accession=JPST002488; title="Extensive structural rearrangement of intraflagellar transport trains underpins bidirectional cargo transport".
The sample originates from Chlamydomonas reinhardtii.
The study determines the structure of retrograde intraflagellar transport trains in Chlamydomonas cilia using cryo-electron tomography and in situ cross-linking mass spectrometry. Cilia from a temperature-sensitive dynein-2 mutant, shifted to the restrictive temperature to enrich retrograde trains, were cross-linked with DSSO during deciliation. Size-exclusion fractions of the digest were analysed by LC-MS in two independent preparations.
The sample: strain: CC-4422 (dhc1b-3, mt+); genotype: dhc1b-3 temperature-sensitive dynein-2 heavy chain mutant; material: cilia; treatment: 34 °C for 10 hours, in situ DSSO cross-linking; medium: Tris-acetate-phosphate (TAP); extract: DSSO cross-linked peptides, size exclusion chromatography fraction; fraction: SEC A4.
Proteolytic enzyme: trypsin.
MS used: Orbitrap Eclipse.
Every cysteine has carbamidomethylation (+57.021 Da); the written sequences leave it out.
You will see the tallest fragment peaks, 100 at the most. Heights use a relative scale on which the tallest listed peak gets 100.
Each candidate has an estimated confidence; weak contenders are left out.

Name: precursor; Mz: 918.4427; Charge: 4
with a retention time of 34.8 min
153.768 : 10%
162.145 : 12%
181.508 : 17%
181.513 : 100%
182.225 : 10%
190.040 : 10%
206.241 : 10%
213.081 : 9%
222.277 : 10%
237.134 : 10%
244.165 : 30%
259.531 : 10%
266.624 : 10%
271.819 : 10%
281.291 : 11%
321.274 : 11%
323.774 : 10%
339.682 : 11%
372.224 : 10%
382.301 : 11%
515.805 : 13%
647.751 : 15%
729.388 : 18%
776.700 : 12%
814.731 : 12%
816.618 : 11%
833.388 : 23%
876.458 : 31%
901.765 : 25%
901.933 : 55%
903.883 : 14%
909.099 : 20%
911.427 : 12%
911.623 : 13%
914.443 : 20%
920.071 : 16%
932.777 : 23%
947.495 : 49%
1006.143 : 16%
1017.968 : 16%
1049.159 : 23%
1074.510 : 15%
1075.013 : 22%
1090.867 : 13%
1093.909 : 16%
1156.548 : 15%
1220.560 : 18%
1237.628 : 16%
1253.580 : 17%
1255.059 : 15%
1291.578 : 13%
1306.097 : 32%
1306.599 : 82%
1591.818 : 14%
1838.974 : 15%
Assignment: VHTQPGDELICADNAHIYLYEGGGIAFNSGVQPK (prob. 0.90)
Explained intensity: 31%
Bond coverage: 10 of 33
Organism: Chlamydomonas reinhardtii
Neutral mass: 3669.742 Da
Residues the ladder does not order: V1-H2, T3-Y18, Y20-E21, N28-V31, P33-K34
Labelled peaks:
244.165,y2 +PK
372.224,y3 +Q
729.388,y7
876.458,y8 +F
947.495,y9 +A
237.134,b2 +VH
1017.968,b18++
1074.510,b19++ +L
1220.560,b21++ +YE
1306.097,b24++ +GGG
1075.013,b19++ isotope
1306.599,b24++ isotope